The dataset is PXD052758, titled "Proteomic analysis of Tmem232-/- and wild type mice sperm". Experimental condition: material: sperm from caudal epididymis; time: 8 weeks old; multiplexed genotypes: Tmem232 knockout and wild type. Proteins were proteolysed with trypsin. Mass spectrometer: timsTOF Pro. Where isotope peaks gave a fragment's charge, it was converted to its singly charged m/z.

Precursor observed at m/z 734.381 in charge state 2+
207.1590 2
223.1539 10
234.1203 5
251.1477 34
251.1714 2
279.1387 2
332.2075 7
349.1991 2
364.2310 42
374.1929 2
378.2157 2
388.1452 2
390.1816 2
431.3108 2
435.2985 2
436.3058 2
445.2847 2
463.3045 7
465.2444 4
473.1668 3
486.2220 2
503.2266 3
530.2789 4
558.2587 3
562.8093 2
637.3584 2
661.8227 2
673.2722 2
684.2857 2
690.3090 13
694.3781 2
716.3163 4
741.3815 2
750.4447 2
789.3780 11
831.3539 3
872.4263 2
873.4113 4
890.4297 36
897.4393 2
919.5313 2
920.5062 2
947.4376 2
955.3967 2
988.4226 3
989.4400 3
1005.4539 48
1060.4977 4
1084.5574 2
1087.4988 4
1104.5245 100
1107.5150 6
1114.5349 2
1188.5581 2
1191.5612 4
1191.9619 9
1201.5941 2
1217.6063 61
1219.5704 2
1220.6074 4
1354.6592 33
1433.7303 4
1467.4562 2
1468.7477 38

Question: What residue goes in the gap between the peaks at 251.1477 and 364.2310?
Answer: The separation is 113.0833, consistent with leucine or isoleucine (L/I) at residue mass 113.0841.

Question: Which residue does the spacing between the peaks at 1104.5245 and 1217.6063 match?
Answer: The residue mass of leucine or isoleucine (L/I) is 113.0841, which matches the gap of 113.0818.

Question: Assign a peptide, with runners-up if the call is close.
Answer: LHIVDTVC(cam)AHFR
Assignment confidence: very strong

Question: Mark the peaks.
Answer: a(2)+ 223.15, b(2)+ 251.15, b(3)+ 364.23, b(4)-H2O+ 445.28, b(4)+ 463.30, int HIVD 465.24, y(8)++ 503.23, y(4)+ 530.28, y(5)-NH3+ 673.27, y(5)+ 690.31, y(6)+ 789.38, y(7)-H2O+ 872.43, y(7)-NH3+ 873.41, y(7)+ 890.43, y(8)-NH3+ 988.42, y(8)+ 1005.45, y(9)-NH3+ 1087.50, y(9)+ 1104.52, y(10)+ 1217.61, y(11)+ 1354.66

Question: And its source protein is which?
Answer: Chloride intracellular channel protein 3 (Clic3, Q9D7P7), residues 181 to 192.

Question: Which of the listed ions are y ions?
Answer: y4, y5, y6, y7, y8, y9, y10 and y11.

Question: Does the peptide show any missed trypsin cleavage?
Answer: No site was missed.